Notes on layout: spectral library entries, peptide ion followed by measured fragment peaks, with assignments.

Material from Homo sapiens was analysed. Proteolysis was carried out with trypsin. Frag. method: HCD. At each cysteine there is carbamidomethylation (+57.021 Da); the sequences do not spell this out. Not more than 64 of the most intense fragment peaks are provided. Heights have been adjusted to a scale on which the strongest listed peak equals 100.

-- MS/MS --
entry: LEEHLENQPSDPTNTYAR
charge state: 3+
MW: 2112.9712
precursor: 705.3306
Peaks
(116.071 3)
(122.184 2)
(129.103 6)
(139.299 2)
(145.918 3)
(149.560 2)
(153.824 2)
(171.969 3)
(175.120 5) "y(1)+"
(185.093 5) "int. PS"
(191.082 3)
(215.140 8) "a(2)+"
(233.314 3)
(242.109 3)
(243.135 4) "b(2)+"
(282.109 8) "int. PSD-H2O"
(283.143 3)
(298.937 3)
(300.121 21) "int. PSD"
(328.862 3)
(509.236 8) "b(4)+"
(510.266 5) "y(4)+"
(542.989 4)
(605.276 5)
(624.312 9) "y(5)+"
(651.275 7)
(673.800 6) "y(12)-NH3++"
(723.352 5)
(725.357 16) "y(6)+"
(751.360 18) "b(6)+"
(752.350 5)
(781.588 5)
(804.397 7) "y(7)-H2O+"
(822.412 100) "y(7)+"
(937.432 7) "y(8)+"
(993.467 16) "b(8)+"
(1024.485 7) "y(9)+"
(1121.513 9) "y(10)+"
(1122.533 6)
Conf.: 99%

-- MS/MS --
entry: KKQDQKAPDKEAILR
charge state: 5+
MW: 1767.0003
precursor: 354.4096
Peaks
(129.103 24) "b(2)++"
(156.114 4)
(158.094 4) "y(1)-NH3+"
(175.120 30) "y(1)+"
(213.089 4) "int. PD"
(240.136 5)
(240.173 3) "b(2)-NH3+"
(242.134 7) "b(4)-NH3++"
(244.134 3)
(261.491 12)
(265.147 5)
(268.981 4)
(270.822 8)
(271.180 8) "y(2)-NH3+"
(284.011 4)
(285.012 37)
(288.205 100) "y(2)+"
(303.023 3)
(313.679 4)
(314.521 7) "y(8)+++"
(331.434 7)
(331.686 6)
(338.434 3)
(341.186 4) "int. PDK"
(348.451 7)
(348.703 4)
(351.004 14) "precursor-NH3^5"
(351.205 14) "precursor-NH3^5 isotope"
(351.406 7) "precursor-NH3^5 2nd isotope"
(351.605 3) "precursor-NH3^5 3rd isotope"
(359.706 20)
(359.956 15)
(361.698 3)
(363.963 5)
(364.213 4)
(370.212 5) "b(6)-NH3++"
(372.190 3) "int. KQD"
(373.084 13)
(396.724 4)
(401.290 14) "y(3)+"
(405.730 11) "b(7)-NH3++"
(417.911 6)
(421.225 5)
(422.750 6) "y(7)++"
(427.231 3)
(449.917 5)
(450.910 11)
(456.585 5) "b(12)+++"
(462.271 3) "y(8)-H2O++"
(471.278 17) "y(8)++"
(472.331 14) "y(4)+"
(473.599 4)
(483.263 8) "b(4)-NH3+"
(500.293 4)
(511.772 4) "b(9)-NH3++"
(520.284 6) "b(9)++"
(541.267 6) "int. PDKEA"
(575.807 4)
(601.371 12) "y(5)+"
(611.320 3) "b(5)-NH3+"
(612.308 3)
(628.349 3) "b(5)+"
(729.464 6) "y(6)+"
(844.499 5) "y(7)+"
Conf.: 99%